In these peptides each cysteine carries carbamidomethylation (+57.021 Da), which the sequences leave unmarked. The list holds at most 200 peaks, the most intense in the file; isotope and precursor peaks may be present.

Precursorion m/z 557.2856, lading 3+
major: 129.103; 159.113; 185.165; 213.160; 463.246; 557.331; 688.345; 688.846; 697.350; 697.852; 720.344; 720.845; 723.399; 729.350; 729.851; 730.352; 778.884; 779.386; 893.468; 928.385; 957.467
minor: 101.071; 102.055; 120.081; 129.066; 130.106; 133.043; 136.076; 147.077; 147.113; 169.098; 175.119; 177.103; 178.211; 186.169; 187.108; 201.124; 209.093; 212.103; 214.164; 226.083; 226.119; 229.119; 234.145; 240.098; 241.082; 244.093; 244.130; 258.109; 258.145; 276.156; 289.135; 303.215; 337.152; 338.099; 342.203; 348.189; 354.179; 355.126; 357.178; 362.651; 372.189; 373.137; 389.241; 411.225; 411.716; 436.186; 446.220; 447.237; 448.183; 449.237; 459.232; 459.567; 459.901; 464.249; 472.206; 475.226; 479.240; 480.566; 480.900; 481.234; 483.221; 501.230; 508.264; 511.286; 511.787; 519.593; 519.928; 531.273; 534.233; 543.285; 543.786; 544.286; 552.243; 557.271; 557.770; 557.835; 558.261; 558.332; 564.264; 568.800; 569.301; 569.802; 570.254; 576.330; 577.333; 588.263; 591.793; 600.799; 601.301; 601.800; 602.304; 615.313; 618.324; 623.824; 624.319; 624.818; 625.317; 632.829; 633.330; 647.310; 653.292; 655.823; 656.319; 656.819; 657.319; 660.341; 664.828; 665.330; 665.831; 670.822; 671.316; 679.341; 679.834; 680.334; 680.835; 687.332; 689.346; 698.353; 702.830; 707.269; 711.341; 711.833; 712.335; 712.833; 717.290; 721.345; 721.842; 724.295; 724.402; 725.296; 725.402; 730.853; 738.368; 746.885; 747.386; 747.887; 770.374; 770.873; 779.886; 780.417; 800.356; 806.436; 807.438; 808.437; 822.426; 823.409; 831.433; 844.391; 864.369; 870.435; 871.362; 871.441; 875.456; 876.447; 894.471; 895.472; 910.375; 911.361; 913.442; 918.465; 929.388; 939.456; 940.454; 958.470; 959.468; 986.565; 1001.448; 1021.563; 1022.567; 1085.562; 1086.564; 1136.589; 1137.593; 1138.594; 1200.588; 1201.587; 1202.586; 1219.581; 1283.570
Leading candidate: unknown
Precursor neutral mass: 1668.835 Da

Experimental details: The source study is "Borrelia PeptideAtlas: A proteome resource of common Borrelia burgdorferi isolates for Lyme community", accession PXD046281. Biological source: Borreliella burgdorferi. Conditions of this sample: run type: fraction series; strain: B31-5A4; extract: total proteome, high pH reversed-phase fractionation; fraction: fraction 9.